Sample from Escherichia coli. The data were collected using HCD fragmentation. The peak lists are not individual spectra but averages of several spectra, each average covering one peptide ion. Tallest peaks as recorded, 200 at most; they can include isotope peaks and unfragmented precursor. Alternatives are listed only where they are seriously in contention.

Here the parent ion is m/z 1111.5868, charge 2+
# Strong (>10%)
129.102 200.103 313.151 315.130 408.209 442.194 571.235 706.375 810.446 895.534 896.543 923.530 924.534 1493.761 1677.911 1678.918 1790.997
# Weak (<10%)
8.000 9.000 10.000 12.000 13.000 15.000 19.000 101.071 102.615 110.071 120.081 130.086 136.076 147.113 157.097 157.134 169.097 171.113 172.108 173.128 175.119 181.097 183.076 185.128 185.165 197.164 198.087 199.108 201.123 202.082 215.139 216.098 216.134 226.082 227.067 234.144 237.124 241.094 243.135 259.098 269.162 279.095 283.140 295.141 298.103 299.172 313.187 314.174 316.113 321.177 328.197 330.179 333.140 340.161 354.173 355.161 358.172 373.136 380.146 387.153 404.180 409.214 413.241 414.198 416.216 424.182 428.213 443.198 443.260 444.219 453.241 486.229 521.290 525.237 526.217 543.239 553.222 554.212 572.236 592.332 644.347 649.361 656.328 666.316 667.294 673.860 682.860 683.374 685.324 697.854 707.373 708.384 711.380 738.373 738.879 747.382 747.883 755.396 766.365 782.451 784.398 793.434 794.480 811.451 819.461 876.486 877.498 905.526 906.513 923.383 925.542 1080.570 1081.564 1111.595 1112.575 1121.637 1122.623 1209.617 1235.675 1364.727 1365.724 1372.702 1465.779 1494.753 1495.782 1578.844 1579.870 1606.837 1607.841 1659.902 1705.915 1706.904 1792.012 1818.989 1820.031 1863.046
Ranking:
- EGTRPAVVIPTNEELVIAQDA	0.99
Mods: none | Formula: C96H160N26O34 | Monoisotopic mass: 2221.1590 Da | Backbone bonds with an ion: 12 of 20 | Source protein: Acetate kinase (ackA, P0A6A3) | Protein positions: 375-395 | Organism: Escherichia coli
Assigned peaks:
101.071  immonium Q
295.141  internal-PTN-H2O
313.151  internal-PTN
313.187  internal-IAQ
315.130  y3-H2O
316.113  y3-NH3
333.140  y3
373.136  internal-NEE
387.153  y4-NH3
404.180  y4
428.213  internal-IAQD
442.194  internal-PTNE
443.198  internal-PTNE isotope
444.219  b4
571.235  internal-PTNEE
572.236  internal-PTNEE isotope
673.860  b13-H2O++
682.860  b13++
683.374  a7
711.380  b7
738.373  b14-H2O++
738.879  b14-H2O++ isotope
747.382  b14++
747.883  b14++ isotope
782.451  a8
810.446  b8
811.451  b8 isotope
895.534  a9
896.543  a9 isotope
905.526  b9-H2O
906.513  b9-NH3
923.530  b9
924.534  b9 isotope
925.542  b9 2nd isotope
1111.595  p++
1121.637  b11
1122.623  b11 isotope
1235.675  b12
1364.727  b13
1365.724  b13 isotope
1465.779  a14
1493.761  b14
1494.753  b14 isotope
1578.844  a15
1579.870  a15 isotope
1606.837  b15
1607.841  b15 isotope
1677.911  a16
1678.918  a16 isotope
1705.915  b16
1706.904  b16 isotope
1790.997  a17
1792.012  a17 isotope
1818.989  b17